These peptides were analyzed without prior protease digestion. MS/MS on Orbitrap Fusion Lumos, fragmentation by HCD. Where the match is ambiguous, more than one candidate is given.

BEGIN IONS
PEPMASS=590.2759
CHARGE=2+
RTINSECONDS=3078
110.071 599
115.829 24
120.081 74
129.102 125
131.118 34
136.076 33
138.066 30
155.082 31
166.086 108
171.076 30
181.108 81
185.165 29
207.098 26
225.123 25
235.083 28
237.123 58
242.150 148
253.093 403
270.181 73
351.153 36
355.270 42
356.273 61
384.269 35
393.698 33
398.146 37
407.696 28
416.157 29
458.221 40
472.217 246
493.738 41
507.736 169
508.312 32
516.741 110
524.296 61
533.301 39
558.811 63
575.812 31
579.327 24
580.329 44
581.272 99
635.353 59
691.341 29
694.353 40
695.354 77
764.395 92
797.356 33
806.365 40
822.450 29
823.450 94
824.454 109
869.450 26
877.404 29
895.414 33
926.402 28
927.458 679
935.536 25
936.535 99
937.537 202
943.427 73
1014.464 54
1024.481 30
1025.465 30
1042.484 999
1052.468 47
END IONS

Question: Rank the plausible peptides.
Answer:
1) HDYERLEAF - 99%

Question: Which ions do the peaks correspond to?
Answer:
y1: 166.09
y2: 237.12
y5: 635.35
y6: 764.40
y7: 927.46
y8: 1042.48
b2: 253.09
b3: 416.16
b5++: 351.15
b6++: 407.70
b7: 943.43
b7++: 472.22
b8: 1014.46
b8++: 507.74
y8-H2O: 1024.48
y8-NH3: 1025.47
b2-H2O: 235.08
b3-H2O: 398.15
b6-NH3: 797.36
b7-NH3: 926.40
prec-H2O++: 581.27
imm(H): 110.07
imm(F): 120.08
imm(Y): 136.08

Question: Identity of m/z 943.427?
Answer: The peak at m/z 943.427 is assigned to b7, which represents the first 7 residues (HDYERLE), charge 1+.

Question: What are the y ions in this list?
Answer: y1, y2, y5, y6, y7 and y8.